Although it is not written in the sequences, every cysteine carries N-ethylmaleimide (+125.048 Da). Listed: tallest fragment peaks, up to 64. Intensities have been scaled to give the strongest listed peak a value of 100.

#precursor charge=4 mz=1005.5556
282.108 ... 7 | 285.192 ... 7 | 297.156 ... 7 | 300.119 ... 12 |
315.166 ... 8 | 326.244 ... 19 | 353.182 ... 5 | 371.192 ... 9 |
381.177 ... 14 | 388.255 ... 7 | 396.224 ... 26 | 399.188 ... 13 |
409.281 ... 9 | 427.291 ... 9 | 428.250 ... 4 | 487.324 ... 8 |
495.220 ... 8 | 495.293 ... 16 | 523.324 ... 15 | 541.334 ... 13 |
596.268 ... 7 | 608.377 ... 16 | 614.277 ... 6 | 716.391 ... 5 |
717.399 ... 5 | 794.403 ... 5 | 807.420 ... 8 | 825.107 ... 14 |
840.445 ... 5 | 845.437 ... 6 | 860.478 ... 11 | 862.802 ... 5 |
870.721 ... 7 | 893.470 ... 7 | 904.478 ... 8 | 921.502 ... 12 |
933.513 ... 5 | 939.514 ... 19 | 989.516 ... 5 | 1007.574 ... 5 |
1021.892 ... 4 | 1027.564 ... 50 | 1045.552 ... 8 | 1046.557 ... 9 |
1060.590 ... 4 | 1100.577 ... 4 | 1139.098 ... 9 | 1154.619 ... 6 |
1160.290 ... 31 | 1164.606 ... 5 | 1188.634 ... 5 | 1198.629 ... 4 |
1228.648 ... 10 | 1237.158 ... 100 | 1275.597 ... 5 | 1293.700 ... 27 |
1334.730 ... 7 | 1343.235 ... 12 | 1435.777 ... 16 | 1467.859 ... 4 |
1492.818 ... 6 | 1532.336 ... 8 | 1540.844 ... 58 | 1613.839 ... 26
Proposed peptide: LIVTNPDSVPLGQVLPVWLNHLPLKDDTVENDVIQK (prob. 99%)
Precursor mass error: +3.8 ppm | Backbone bonds with an ion: 19 of 35 | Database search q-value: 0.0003 | Neutral mass: 4018.193 Da | Residues the ladder does not order: L1-V3, P6-S8, P10-L11, G12-Q13, W18-L19, N20-L22, P23-K25, T28-V29, N31-D32, I34-K36
Assignments: internal-PDS-H2O = 282.108, internal-VTN-H2O = 297.156, internal-PDS = 300.119, internal-VTN = 315.166, b3 = 326.244, y3 = 388.255, internal-PLGQ = 396.224, internal-PDSV = 399.188, b4-H2O = 409.281, b4 = 427.291, internal-IVTN = 428.250, y4 = 487.324, internal-PLGQV = 495.293, b5-H2O = 523.324, b5 = 541.334, internal-PLGQVL = 608.377, y6 = 716.391, y14++ = 807.420, y21+++ = 825.107, b8 = 840.445, y7 = 845.437, y22+++ = 862.802, b9-H2O = 921.502, b9 = 939.514, y17++ = 989.516, y27+++ = 1027.564, y9 = 1045.552, y9 isotope = 1046.557, y28+++ = 1060.590, y19++ = 1139.098, y31+++ = 1160.290, y20++ = 1188.634, y21-NH3++ = 1228.648, y21++ = 1237.158, y11 = 1275.597, y22++ = 1293.700, b13 = 1334.730, y23++ = 1343.235, y25++ = 1435.777, y27-NH3++ = 1532.336, y27++ = 1540.844, y14 = 1613.839

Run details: The analysed material came from Drosophila melanogaster. Protein digestion was performed with trypsin. Instrument: Q Exactive Plus (fragmentation by HCD).